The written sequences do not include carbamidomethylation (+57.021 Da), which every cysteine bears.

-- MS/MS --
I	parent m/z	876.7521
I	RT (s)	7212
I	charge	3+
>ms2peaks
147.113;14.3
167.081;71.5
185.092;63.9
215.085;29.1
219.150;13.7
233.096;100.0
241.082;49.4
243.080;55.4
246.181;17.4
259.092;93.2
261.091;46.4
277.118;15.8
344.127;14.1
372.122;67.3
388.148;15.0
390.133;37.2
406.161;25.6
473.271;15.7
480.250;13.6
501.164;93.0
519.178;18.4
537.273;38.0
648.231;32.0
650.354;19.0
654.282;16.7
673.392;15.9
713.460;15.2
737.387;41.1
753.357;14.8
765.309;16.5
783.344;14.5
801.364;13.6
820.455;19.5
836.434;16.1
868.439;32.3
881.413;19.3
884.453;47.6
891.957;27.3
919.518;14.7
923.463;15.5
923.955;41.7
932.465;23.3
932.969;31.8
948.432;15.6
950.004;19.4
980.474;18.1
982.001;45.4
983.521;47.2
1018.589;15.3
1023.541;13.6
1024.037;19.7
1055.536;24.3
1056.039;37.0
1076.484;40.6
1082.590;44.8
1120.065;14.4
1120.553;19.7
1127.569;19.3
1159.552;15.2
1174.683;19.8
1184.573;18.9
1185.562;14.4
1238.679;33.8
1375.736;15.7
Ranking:
1) EMEEFVQSSGEHGVVVFSLGSM[+15.9949]VK (confident, 99%)
Modified residues: oxidation on M22; Theoretical neutral mass: 2627.2247 Da; Explained intensity: 75%; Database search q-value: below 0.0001; Protein match: UDP-glucuronosyltransferase 2B1 (Ugt2b1, P09875); Order not shown by the fragments: E1-M2, S8-E11, G13-V14, S21-M22
Matched peaks:
147.113,y1
246.181,y2
480.250,y4
537.273,y5
650.354,y6
737.387,y7
884.453,y8
983.521,y9
1082.590,y10
1238.679,y12
1375.736,y13
868.439,y17++
932.465,y18++
982.001,y19++
1055.536,y20++
1120.065,y21++
1184.573,y22++
261.091,b2
390.133,b3
519.178,b4
765.309,b6
473.271,y5-CH4SO
673.392,y7-CH4SO
820.455,y8-CH4SO
1018.589,y10-CH4SO
1174.683,y12-CH4SO
836.434,y17-CH4SO++
923.463,y18-H2O++
923.955,y18-NH3++
950.004,y19-CH4SO++
1023.541,y20-CH4SO++
243.080,b2-H2O
372.122,b3-H2O
501.164,b4-H2O
648.231,b5-H2O
233.096,a2
241.082,internal-EE-H2O
259.092,internal-EE
277.118,internal-EF
388.148,internal-EEF-H2O
406.161,internal-EEF
932.969,y18++ iso1
1024.037,y20-CH4SO++ iso1
1056.039,y20++ iso1

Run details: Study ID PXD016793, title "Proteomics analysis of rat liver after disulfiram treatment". The sample analysed here came from Rattus norvegicus. Sample conditions: strain: Sprague-Dawley; material: liver; treatment: disulfiram; dose: 100 mg/kg body weight; medium: standard diet; time: 12 weeks. The digestion used trypsin. Fragmentation: HCD; instrument: Q Exactive.